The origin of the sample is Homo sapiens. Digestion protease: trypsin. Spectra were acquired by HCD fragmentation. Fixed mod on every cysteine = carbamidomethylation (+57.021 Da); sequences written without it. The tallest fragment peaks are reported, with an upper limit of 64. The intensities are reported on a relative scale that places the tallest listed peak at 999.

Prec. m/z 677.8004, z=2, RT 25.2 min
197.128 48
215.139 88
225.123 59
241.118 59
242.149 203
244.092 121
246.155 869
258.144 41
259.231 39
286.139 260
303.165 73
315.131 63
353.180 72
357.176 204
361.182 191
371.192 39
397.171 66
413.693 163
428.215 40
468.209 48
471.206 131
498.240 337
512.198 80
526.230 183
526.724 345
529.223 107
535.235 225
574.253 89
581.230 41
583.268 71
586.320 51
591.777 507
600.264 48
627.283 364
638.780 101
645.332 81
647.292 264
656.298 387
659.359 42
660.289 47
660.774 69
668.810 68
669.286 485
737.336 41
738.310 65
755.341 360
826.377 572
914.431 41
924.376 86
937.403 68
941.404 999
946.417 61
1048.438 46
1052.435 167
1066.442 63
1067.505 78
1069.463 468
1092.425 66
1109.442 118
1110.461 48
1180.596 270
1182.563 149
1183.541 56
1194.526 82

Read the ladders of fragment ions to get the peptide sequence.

For the precursor at m/z 677.8004 in charge state 2+, the neutral mass is 1353.586 Da.

Series: y; read from: C-terminus; start: water plus a proton (19.018):
y2 246.155: +227.137 = maybe A + R, or L/I + N, or Q + V; order not shown
y3 361.182: +115.027 = D
y4 498.240: +137.058 = H
y5 627.283: +129.043 = E
y6 755.341: +128.058 = Q
y7 826.377: +71.036 = A
y8 941.404: +115.027 = D
y9 1069.463: +128.059 = Q
Subtract the last y ion from the whole peptide (MH+): 285.13 = maybe E + R, or V + W; order not shown

From a start of one proton (1.007), the b ions read from the N-terminal end:
b2 286.139: +285.132 = maybe E + R, or V + W; order not shown
b4 529.223: +243.084 = maybe D + Q, or E + N, or G + W; order not shown
b5 600.264: +71.041 = A
b 1109.442: +509.178 = a gap, not read here
From the last b ion to the whole peptide (MH+ - H2O): 227.14 = maybe A + R, or L/I + N, or Q + V; order not shown

That gives <gap 285.132>QDAQEHD<gap 227.137>; these steps do not settle the rest.

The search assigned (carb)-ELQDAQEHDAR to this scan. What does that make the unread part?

Gap 285.132 -> (carb)-EL (285.132)
Gap 227.137 -> AR (227.138)
The whole peptide comes to 1353.591 Da, against 1353.586 measured.

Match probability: 0.99
Ions assigned:
242.15 → internal LQ
244.09 → internal QD
246.16 → y2
258.14 → a2
286.14 → b2
315.13 → internal QDA
357.18 → internal LQD
361.18 → y3
397.17 → b3-NH3
413.69 → y7++
428.22 → internal LQDA
471.21 → y8++
498.24 → y4
512.20 → b4-NH3
526.23 → y9-H2O++
526.72 → y9-NH3++
529.22 → b4
535.24 → y9++
583.27 → y10-NH3++
591.78 → y10++
600.26 → b5
627.28 → y5
669.29 → p-NH3++
737.34 → y6-H2O
738.31 → y6-NH3
755.34 → y6
826.38 → y7
924.38 → y8-NH3
941.40 → y8
1052.44 → y9-NH3
1069.46 → y9
1092.43 → b9-NH3
1109.44 → b9